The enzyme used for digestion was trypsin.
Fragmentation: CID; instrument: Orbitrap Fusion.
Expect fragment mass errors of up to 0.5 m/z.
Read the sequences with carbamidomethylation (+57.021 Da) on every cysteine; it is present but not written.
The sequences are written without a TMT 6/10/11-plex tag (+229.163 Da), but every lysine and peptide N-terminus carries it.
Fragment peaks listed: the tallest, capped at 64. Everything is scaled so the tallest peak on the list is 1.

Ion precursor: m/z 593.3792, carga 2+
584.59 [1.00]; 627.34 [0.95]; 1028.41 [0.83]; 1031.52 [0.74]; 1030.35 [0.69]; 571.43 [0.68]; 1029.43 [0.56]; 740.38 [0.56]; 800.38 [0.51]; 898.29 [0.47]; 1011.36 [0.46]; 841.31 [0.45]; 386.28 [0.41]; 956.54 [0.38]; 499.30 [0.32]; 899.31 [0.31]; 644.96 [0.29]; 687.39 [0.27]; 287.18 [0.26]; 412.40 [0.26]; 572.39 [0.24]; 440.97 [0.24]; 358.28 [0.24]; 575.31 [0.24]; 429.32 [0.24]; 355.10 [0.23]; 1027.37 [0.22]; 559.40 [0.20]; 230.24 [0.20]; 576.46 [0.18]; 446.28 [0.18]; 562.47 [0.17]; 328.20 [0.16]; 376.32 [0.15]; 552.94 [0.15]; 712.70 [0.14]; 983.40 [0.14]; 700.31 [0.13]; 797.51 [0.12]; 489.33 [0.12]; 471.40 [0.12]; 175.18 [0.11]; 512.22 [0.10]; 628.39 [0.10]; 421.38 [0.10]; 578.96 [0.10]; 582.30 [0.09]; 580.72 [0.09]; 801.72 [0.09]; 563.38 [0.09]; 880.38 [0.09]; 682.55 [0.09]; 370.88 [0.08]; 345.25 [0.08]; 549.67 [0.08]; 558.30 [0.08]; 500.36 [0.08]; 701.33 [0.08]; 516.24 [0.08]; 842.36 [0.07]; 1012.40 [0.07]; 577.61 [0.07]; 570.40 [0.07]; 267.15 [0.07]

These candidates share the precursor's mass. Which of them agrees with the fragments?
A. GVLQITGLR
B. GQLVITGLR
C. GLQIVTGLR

The answer is A. b and y ion matches: 14 for A, 12 for B and 9 for C.

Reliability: 99%
Labelled peaks:
175.18: y1
287.18: b1
328.20: y3-NH3
345.25: y3
358.28: a2
386.28: b2
446.28: y4
471.40: a3
499.30: b3
500.36: b3 iso1
559.40: y5
584.59: precursor-H2O²⁺
627.34: b4
628.39: b4 iso1
687.39: y6
740.38: b5
800.38: y7
841.31: b6
842.36: b6 iso1
880.38: b7-H2O
898.29: b7
1011.36: b8
1012.40: b8 iso1